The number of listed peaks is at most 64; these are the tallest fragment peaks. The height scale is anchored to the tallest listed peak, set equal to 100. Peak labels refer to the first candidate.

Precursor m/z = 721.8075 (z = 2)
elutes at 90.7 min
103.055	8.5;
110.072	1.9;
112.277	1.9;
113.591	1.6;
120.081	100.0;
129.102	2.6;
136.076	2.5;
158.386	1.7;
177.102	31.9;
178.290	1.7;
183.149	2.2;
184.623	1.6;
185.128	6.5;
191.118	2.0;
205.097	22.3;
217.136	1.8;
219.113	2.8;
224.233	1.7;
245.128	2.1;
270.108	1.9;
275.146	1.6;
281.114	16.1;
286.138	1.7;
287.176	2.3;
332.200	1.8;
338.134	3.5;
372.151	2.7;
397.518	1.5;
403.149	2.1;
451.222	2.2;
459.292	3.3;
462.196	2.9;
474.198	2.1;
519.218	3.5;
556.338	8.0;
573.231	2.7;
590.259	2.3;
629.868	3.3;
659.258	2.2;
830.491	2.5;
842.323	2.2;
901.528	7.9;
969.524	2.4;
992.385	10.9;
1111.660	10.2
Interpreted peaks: 120.081 (immonium F); 177.102 (int GF-CO); 191.118 (a_2); 205.097 (int GF); 219.113 (b_2); 281.114 (y_2); 286.138 (int DIG); 338.134 (y_3); 372.151 (int ADNA); 403.149 (int DTAD); 451.222 (y_4); 519.218 (b_5); 573.231 (b_6-NH3); 590.259 (b_6); 992.385 (b_10)
Peptide call: FADNAADTADIGFD
Assignment confidence: highly likely, 85%
Error: +0.5 ppm
Share of listed intensity explained: 69%
Cleavages seen: 6 of 13
Source protein: Flagellin (hag, P02968)
Specificity: one end was not made by the enzyme
Residues the ladder does not order: F1-A2, D3-A5, D7-D10, F13-D14

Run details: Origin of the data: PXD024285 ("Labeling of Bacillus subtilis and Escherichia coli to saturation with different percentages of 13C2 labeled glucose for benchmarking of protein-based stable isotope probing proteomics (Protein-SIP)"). The study covers Escherichia coli and Bacillus subtilis subsp. subtilis 6051-HGW. Recorded for this sample: strain: ATCC 6051; material: cells; medium: Bacillus minimal medium with glucose; treatment: glucose-2-13C labeling; dose: 0% 13C2 glucose (natural abundance). The digestion used trypsin. Data were collected with HCD fragmentation on Q Exactive Plus.